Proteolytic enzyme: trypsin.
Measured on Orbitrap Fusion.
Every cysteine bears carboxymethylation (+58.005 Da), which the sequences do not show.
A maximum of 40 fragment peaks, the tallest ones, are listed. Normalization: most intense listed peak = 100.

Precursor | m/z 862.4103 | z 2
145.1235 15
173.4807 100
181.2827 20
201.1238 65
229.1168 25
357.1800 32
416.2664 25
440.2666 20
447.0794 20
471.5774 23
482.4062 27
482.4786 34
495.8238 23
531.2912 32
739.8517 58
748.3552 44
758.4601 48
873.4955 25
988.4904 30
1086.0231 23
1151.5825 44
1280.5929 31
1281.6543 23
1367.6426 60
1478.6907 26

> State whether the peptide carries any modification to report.
Affirmative: deamidation on N8.

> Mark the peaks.
y3 +QLR 416.2664 | y4 +D 531.2912 | y6 +KV 758.4601 | y7 +N[+0.9840] 873.4955 | y8 +D 988.4904 | y9 +Y 1151.5825 | y10 +E 1280.5929 | y11 +S 1367.6426 | y12²⁺ +Q 748.3552 | b2 +DI 229.1168 | b3 +Q 357.1800 | y12-NH3 1478.6907 | y12-NH3²⁺ 739.8517 | a2 201.1238

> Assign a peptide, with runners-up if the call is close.
DIQSEYDN[+0.9840]KVDQLR
Match probability: 0.99
Close rivals: none close